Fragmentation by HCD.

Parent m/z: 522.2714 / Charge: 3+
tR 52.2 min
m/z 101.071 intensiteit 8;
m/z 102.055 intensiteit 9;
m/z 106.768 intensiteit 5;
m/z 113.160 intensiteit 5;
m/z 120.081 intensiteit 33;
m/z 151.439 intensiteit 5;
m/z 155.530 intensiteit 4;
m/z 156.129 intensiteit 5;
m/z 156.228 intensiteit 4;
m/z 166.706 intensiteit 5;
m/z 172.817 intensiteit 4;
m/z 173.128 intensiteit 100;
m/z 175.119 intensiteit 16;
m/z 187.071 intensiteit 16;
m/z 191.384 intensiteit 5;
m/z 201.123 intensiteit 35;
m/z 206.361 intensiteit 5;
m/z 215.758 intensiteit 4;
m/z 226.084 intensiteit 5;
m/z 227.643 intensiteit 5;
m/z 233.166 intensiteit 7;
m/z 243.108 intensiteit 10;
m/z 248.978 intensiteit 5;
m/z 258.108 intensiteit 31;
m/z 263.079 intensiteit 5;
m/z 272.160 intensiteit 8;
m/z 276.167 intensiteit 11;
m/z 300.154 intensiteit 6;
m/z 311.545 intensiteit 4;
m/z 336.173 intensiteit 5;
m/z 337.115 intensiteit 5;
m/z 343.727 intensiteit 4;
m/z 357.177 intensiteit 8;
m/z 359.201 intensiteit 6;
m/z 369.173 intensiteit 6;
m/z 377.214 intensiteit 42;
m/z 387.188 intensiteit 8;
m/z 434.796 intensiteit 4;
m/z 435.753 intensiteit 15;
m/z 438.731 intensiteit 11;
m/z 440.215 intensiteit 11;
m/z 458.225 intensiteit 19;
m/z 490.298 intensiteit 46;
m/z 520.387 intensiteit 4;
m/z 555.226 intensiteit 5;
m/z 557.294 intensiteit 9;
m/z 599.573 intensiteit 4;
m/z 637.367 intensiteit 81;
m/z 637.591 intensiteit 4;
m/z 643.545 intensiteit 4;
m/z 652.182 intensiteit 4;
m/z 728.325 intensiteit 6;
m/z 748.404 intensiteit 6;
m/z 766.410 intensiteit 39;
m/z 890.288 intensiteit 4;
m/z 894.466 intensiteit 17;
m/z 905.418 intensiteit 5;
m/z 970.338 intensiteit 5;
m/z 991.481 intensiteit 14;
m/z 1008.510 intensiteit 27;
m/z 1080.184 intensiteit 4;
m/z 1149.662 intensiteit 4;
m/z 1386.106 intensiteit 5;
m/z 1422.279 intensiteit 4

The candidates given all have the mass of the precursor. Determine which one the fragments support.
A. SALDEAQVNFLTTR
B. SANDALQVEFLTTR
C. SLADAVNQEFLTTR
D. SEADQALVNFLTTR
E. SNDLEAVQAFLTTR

SLADAVNQEFLTTR, listed as C. b and y ions matched to peaks: 7 for A, 6 for B, 13 for C, 5 for D and 5 for E.

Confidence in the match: 0.99
Fragment assignments:
y1: 175.119
y2: 276.167
y3: 377.214
y4: 490.298
y5: 637.367
y6: 766.410
y7: 894.466
y8: 1008.510
b2: 201.123
b3: 272.160
b4: 387.188
b5: 458.225
b6: 557.294
y3-18: 359.201
y6-18: 748.404
y7-18^2+: 438.731
y8-17: 991.481
b4-18: 369.173
b5-18: 440.215
a2: 173.128
int AD: 187.071
int NQ: 243.108
int QE: 258.108
int LAD: 300.154
int ADAV: 357.177
Q immonium: 101.071
E immonium: 102.055
F immonium: 120.081